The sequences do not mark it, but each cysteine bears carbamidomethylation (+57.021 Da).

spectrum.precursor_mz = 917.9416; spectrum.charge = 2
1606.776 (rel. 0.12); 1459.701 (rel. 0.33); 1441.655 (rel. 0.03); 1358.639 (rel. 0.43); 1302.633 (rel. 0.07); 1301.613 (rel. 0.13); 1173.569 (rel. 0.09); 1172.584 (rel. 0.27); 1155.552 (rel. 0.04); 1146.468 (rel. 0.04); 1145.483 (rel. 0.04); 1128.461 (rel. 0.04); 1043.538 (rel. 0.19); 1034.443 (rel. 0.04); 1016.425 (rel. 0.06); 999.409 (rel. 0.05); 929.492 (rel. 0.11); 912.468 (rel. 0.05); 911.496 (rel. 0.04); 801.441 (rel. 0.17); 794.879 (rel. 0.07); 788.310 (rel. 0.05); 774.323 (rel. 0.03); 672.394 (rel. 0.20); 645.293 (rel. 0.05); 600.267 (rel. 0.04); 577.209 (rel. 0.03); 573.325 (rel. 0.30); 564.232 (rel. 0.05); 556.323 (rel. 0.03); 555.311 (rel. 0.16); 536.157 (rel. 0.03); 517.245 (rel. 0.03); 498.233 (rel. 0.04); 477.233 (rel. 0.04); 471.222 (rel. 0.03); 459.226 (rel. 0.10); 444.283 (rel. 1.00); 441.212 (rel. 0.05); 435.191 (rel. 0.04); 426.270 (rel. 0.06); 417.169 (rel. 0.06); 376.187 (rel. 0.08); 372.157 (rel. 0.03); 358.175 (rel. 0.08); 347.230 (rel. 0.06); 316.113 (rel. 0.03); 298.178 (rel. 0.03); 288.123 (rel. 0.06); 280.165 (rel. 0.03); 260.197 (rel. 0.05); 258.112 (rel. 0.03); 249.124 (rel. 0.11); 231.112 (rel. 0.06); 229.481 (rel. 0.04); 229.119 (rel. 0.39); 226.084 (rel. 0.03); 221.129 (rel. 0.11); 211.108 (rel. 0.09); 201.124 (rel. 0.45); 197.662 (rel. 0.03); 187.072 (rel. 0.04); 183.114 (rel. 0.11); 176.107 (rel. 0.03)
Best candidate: EVFTGEENQEVEPSIK (very strong)
Backbone bonds with an ion: 13 of 15 | Residues whose order the peaks leave open: E1-V2, I15-K16
Assigned peaks:
260.197 y2
347.230 y3
444.283 y4
573.325 y5
672.394 y6
801.441 y7
929.492 y8
1043.538 y9
1172.584 y10
1301.613 y11
1358.639 y12
1459.701 y13
1606.776 y14
229.119 b2
376.187 b3
477.233 b4
1034.443 b9
426.270 y4-H2O
555.311 y5-H2O
912.468 y8-NH3
1155.552 y10-NH3
794.879 y14-H2O(2+)
211.108 b2-H2O
358.175 b3-H2O
459.226 b4-H2O
645.293 b6-H2O
774.323 b7-H2O
1016.425 b9-H2O
1145.483 b10-H2O
1146.468 b10-NH3
201.124 a2
187.072 int. GE
221.129 int. FT-CO
231.112 int. FT-H2O
249.124 int. FT
280.165 int. PSI-H2O
298.178 int. PSI
316.113 int. GEE
435.191 int. FTGE
471.222 int. NQEV

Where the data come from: Recorded for this sample: organism: Plasmodium falciparum; strain: NF54; extract: streptavidin pull-down of biotinylated proteins; method: nanoLC-MS/MS Orbitrap Exploris 480 DDA positive mode. Enzyme: trypsin. Precursor fragmentation: HCD.